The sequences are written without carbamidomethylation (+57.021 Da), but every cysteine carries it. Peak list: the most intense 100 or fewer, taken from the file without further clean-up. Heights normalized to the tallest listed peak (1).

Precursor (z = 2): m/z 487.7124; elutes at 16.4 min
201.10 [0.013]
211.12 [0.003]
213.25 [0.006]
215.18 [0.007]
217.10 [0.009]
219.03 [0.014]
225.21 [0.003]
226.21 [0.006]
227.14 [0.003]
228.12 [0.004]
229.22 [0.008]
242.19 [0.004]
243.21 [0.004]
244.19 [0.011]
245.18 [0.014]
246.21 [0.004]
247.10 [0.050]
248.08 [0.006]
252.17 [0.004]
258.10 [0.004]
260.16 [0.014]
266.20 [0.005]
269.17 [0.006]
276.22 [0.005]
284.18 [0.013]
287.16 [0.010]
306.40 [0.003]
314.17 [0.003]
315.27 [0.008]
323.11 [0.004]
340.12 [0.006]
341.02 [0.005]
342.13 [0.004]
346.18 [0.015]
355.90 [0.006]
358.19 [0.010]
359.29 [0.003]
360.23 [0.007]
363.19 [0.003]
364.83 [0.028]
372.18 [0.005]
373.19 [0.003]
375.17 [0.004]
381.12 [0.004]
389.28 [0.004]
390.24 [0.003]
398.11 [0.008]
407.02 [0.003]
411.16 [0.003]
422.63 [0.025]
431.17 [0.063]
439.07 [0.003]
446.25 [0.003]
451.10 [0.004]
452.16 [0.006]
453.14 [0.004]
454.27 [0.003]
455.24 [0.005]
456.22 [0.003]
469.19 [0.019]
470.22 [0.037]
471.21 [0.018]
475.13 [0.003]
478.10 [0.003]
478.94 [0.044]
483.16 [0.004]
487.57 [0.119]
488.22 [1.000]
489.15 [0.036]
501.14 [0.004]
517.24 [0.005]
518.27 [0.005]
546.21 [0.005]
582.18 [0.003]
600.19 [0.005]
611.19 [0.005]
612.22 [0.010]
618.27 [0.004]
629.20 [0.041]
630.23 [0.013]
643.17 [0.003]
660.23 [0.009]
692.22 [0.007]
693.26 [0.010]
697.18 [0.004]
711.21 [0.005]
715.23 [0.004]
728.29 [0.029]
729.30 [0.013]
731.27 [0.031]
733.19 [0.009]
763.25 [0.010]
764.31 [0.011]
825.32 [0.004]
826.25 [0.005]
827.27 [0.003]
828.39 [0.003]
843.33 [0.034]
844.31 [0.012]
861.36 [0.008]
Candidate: MDVCANHK
Est. probability: 99%
PTMs: only the fixed ones; Chemical formula: C38H63N13O13S2; Precursor error: -0.7 ppm; Share of listed intensity explained: 19%; Cleavages seen: 7 of 7; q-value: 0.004; Source protein: Uncharacterized protein YfmG (yfmG, O34722); Location: 110-117; Species: Bacillus subtilis; Neutral mass: 973.410 Da
Annotation: 219.03 a2, 247.10 b2, 266.20 y2-H2O, 284.18 y2, 315.27 y5++, 346.18 b3, 364.83 y6++, 381.12 y3-NH3, 398.11 y3, 422.63 y7++, 452.16 y4-NH3, 469.19 y4, 478.94 parent-H2O++, 612.22 y5-NH3, 629.20 y5, 630.23 y5 iso1, 728.29 y6, 729.30 y6 iso1, 825.32 y7-H2O, 828.39 b7, 843.33 y7, 844.31 y7 iso1

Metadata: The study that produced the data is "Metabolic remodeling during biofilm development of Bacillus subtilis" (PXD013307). Sample source (organism): Bacillus subtilis subsp. subtilis NCIB 3610 = ATCC 6051 = DSM 10. Conditions of this sample: strain: NCIB 3610; material: pellicle biofilm cells; time: 32 h. The sample was digested using trypsin. The method of fragmentation was HCD. The fragment scans are low resolution (about ±0.5 m/z).